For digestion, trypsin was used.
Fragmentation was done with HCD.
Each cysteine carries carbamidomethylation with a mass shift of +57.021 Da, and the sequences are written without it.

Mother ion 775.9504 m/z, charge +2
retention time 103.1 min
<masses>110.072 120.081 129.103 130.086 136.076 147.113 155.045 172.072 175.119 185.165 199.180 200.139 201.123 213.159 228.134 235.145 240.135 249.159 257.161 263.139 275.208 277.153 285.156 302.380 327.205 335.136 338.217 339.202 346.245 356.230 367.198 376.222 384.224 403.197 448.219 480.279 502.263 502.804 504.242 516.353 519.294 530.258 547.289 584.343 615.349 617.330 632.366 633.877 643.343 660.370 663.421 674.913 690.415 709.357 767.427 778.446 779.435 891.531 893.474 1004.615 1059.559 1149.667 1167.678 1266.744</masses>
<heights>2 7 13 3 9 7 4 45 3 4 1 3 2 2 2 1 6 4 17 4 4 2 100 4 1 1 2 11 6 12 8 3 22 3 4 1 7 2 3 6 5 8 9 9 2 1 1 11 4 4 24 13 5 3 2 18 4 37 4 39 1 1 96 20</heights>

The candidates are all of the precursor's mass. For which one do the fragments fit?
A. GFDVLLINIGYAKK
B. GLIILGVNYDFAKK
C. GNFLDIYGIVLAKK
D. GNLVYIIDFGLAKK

D

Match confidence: 99%
Peak labels: 120.081 (Imm-F); 129.103 (y(1)-H2O); 130.086 (y(1)-NH3); 136.076 (Imm-Y); 147.113 (y(1)); 155.045 (b(2)-NH3); 172.072 (b(2)); 185.165 (internal-LV-CO); 200.139 (internal-AK); 213.159 (internal-LV); 228.134 (internal-NL); 235.145 (internal-VY-CO); 249.159 (internal-YI-CO); 257.161 (a(3)); 263.139 (internal-VY); 275.208 (y(2)); 277.153 (internal-YI); 285.156 (b(3)); 327.205 (internal-NLV); 346.245 (y(3)); 356.230 (a(4)); 367.198 (b(4)-NH3); 376.222 (internal-LVY); 384.224 (b(4)); 516.353 (y(5)); 519.294 (a(5)); 530.258 (b(5)-NH3); 547.289 (b(5)); 584.343 (y(10)++); 633.877 (y(11)++); 643.343 (b(6)-NH3); 660.370 (b(6)); 663.421 (y(6)); 690.415 (y(12)++); 778.446 (y(7)); 891.531 (y(8)); 1004.615 (y(9)); 1149.667 (y(10)-H2O); 1167.678 (y(10)); 1266.744 (y(11))